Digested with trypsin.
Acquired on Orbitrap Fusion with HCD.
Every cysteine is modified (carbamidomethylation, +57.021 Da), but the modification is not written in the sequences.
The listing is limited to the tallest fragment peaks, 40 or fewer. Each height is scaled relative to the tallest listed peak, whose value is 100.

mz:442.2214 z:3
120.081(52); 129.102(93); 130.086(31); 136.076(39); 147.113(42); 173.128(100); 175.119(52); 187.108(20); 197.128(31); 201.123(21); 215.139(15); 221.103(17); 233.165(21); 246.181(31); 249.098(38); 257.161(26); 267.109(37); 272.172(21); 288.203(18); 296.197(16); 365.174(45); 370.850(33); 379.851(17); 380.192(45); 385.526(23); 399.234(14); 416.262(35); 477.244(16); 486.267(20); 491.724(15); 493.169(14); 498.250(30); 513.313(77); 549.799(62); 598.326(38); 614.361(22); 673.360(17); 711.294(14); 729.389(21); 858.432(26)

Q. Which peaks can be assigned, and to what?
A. y1 = 175.119; y2 = 288.203; y3 = 416.262; y4 = 513.313; y4++ = 257.161; y5 = 614.361; y6 = 729.389; y7 = 858.432; y8++ = 498.250; b2 = 201.123; b6 = 711.294; y3-NH3 = 399.234; a2 = 173.128

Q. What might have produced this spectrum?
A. TVEHEDTPQIR (99%)

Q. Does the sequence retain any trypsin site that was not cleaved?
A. There are none.

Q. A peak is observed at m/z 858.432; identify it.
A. At m/z 858.432 the ion is y7, which denotes the last 7 residues (EDTPQIR), charge 1+.